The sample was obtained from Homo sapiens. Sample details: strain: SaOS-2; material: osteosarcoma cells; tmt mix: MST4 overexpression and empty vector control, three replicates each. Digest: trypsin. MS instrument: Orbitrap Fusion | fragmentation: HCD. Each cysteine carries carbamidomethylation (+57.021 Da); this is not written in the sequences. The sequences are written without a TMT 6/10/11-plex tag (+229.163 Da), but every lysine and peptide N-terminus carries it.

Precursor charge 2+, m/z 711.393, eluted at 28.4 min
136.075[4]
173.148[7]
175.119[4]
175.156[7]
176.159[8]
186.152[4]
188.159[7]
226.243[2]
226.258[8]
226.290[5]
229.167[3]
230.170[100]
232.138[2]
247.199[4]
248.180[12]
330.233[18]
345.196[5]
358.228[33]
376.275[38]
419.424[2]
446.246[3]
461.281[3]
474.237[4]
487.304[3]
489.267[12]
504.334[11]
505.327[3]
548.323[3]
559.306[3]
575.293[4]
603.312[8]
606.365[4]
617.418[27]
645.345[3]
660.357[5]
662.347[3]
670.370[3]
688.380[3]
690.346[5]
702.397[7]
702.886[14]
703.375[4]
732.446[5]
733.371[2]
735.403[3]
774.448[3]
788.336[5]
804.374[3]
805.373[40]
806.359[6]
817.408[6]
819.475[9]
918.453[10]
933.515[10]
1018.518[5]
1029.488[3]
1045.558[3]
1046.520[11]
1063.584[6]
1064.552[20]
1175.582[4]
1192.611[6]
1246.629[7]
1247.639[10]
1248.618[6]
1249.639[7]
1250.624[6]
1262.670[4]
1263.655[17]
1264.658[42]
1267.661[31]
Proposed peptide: QMNSDLQK - very strong, 99%
Molecular formula: C54[13C]8H106N14[15N]2O19S
Matched intensity: 57%
Source protein: Centromere protein F (CENPF, P49454)
Protein positions: 844-851
Order not fixed by the main ion series: none
Fragment annotation:
230.170 → intact tag
330.233 → a_1
358.228 → b_1
376.275 → y_1
487.304 → y_2-NH3
489.267 → b_2
504.334 → y_2
603.312 → b_3
617.418 → y_3
662.347 → a_4
690.346 → b_4
702.397 → precursor-H2O++
702.886 → precursor-NH3++
732.446 → y_4
788.336 → b_5-NH3
805.373 → b_5
819.475 → y_5
918.453 → b_6
933.515 → y_6
1018.518 → a_7
1029.488 → b_7-NH3
1046.520 → b_7
1064.552 → y_7